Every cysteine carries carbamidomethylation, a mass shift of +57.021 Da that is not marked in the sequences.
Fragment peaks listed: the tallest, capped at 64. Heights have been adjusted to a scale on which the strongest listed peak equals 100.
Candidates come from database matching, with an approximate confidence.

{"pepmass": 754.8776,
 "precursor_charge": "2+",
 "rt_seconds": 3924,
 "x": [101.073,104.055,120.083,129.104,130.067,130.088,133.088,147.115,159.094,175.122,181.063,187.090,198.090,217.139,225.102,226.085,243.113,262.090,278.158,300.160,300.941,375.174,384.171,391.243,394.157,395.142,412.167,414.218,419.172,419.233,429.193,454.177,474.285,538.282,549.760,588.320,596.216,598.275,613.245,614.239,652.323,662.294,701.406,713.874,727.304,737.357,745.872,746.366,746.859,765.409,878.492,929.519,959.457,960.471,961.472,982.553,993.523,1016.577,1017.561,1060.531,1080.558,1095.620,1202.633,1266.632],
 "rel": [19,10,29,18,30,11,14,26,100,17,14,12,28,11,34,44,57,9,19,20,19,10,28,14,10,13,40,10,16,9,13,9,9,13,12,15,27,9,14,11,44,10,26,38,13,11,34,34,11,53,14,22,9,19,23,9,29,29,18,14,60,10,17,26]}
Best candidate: QNWSDILNM(ox)LMK 0.99
Chemical formula: C65H105N17O20S2; Precursor error: +16.1 ppm; Matched intensity: 60%; Bonds covered: 10 of 11; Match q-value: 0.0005
Peak labels:
ion	m/z
a1+	101.073
imm(M)	104.055
y1-H2O+	129.104
y1-NH3+	130.088
y1+	147.115
imm(W)	159.094
b2-H2O+	225.102
b2-NH3+	226.085
b2+	243.113
int. NM(ox)	262.090
y2+	278.158
int. LNM(ox)	375.174
y3+	391.243
b3-NH3+	412.167
b3+	429.193
y4+	538.282
b5-H2O+	613.245
b5-NH3+	614.239
y5+	652.323
y6-CH4SO+	701.406
b6-NH3+	727.304
precursor-H2O++	745.872
precursor-NH3++	746.366
y6+	765.409
y7+	878.492
y8-CH4SO+	929.519
y8+	993.523
y9+	1080.558
y10-CH4SO+	1202.633
y10+	1266.632

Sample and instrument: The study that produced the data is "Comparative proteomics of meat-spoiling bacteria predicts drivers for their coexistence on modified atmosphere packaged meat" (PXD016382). Conditions of this sample: material: bacterial cells; medium: meat simulation medium; time: exponential growth phase. Digestion was done with trypsin. These are HCD spectra acquired on Q Exactive HF-X.